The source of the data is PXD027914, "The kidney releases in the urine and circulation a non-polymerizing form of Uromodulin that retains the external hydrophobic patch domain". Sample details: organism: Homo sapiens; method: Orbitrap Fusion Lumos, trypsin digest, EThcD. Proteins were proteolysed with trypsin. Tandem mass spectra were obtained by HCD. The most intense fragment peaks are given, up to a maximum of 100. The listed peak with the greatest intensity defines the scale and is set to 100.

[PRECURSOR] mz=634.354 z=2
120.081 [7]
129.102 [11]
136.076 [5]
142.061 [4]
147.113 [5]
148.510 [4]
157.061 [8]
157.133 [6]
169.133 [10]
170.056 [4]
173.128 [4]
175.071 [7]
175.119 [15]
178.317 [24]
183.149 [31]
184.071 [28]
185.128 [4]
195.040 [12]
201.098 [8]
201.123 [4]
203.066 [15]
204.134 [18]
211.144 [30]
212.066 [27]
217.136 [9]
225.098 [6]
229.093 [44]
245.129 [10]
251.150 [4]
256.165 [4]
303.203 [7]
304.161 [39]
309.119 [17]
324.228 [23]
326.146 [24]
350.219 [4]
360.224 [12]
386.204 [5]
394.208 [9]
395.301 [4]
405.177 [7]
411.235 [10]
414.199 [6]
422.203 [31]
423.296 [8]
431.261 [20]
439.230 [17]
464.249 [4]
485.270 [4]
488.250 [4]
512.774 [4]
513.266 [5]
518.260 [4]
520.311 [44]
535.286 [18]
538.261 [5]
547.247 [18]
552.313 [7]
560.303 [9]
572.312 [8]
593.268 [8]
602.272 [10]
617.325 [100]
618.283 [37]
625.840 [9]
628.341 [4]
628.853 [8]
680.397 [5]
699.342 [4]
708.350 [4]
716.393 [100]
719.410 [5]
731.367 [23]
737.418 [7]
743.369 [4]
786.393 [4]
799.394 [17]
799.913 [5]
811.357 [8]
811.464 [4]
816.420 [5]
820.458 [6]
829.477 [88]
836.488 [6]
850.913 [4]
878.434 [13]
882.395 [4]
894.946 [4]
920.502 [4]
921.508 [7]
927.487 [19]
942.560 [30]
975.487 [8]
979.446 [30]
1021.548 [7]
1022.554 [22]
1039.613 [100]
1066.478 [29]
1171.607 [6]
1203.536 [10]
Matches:
1. NNPLLVGEAGVGK (near certain)
Mods: none
Molecular formula: C55H94N16O18
Bonds covered: 11 of 12
Precursor neutral mass: 1266.693 Da
Marked peaks:
y1-H2O	129.102
y1	147.113
internal PL-CO	183.149
a2	201.098
y2	204.134
internal PL	211.144
b2-NH3	212.066
b2	229.093
y3	303.203
b3-NH3	309.119
internal PLL	324.228
b3	326.146
y4	360.224
a4	411.235
b4-NH3	422.203
internal PLLV	423.296
y5	431.261
b4	439.230
y11²⁺	520.311
b5-NH3	535.286
b5	552.313
y6	560.303
y7	617.325
precursor-NH3²⁺	625.840
y8	716.393
y9-H2O	811.464
y9	829.477
y10	942.560
y11	1039.613